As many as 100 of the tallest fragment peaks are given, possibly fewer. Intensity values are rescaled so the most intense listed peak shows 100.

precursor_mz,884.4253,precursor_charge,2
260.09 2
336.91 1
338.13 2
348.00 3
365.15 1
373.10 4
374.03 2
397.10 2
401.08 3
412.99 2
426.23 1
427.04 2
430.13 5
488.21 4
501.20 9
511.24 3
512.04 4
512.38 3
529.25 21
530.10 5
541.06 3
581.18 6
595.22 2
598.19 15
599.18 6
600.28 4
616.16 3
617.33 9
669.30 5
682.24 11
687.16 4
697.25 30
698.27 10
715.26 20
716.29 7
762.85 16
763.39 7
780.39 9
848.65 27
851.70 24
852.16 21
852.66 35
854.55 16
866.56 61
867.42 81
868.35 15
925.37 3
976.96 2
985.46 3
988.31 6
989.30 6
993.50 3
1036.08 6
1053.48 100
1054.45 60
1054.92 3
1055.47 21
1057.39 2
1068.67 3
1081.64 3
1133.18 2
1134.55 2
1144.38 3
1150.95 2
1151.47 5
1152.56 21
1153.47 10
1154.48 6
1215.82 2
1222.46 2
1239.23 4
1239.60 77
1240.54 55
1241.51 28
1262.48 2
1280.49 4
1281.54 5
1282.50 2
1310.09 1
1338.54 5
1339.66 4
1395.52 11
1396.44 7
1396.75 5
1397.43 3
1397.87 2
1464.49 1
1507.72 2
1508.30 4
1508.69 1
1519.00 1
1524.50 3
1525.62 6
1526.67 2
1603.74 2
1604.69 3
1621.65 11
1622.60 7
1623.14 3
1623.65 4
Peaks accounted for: y_4 488.21; y_5 +E 617.33; y_6 +Y 780.39; y_7 +S 867.42; y_8 +W 1053.48; y_9 +V 1152.56; y_10 +S 1239.60; y_13²⁺ +EGV 762.85; b_3 +DQE 373.10; b_4 +G 430.13; b_5 +V 529.25; b_6 +S 616.16; b_7 +V 715.26; b_9 +WS 988.31; b_10 +Y 1151.47; b_11 +E 1280.49; b_12 +D 1395.52; b_14 +LI 1621.65; y_6-NH3 763.39; y_13-NH3 1507.72; b_5-H2O 511.24; b_6-H2O 598.19; b_7-H2O 697.25; b_11-H2O 1262.48; b_14-NH3 1604.69; a_5 501.20; b_5 iso1 530.10; b_7 iso1 716.29; y_7 iso1 868.35; y_8 iso1 1054.45; y_9 iso1 1153.47; y_10 iso1 1240.54; b_12 iso1 1396.44; b_14 iso1 1622.60
Leading candidate: DQEGVSVWSYEDLIK (confidence 0.99)
Modified residues: none
Molecular formula: C79H118N18O28
Monoisotopic mass: 1766.8363 Da
Bond coverage: 12 of 14
From protein: General transcription and DNA repair factor IIH helicase subunit XPD/RAD3 (RAD3, P06839)
Position in protein: 732-746
Protein's organism: Saccharomyces cerevisiae

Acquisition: Source species: Saccharomyces cerevisiae. Sample conditions: material: Rad3-protein A immunoprecipitate (TFIIH) from whole-cell extract; medium: CSM minus leucine; extract: IgG pull-down, TEV elution, trypsin digest. Cleavage enzyme: trypsin. The mass spectrometer was Orbitrap Eclipse. The fragment scans are low resolution (about ±0.5 m/z).